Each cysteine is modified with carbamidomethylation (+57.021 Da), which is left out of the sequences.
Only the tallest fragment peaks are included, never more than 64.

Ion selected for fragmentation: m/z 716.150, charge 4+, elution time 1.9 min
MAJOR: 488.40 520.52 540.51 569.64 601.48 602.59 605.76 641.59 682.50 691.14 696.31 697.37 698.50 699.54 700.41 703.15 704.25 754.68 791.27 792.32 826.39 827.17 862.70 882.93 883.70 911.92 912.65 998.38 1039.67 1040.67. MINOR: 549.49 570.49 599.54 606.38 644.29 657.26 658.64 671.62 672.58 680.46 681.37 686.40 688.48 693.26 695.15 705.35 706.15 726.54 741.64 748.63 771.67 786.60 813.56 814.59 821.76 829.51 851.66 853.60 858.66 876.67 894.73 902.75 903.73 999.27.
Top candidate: AQ[Deamidated]ILQQAGTSVLAQANQVPQNVLSLLR, unlikely; AQILQ[Deamidated]QAGTSVLAQANQVPQNVLSLLR, unlikely; AQILQQ[Deamidated]AGTSVLAQANQVPQNVLSLLR, unlikely; AQILQQAGTSVLAQ[Deamidated]ANQVPQNVLSLLR, unlikely
Localization is not certain.
Observed mass: 2860.571 Da
Annotation for the first candidate: y4 at 488.40, y5 at 601.48, y9 at 1039.67, y15++ at 826.39, y16++ at 882.93, b7 at 754.68, b15++ at 741.64, b17++ at 862.70, y13++ or a7 at 726.54, y5 isotope at 602.59, y9 isotope at 1040.67

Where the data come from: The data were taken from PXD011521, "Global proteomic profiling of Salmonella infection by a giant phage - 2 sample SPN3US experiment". The proteins were cleaved with trypsin. The instrument was LTQ Orbitrap Velos. The fragment scans are low resolution (about ±0.5 m/z).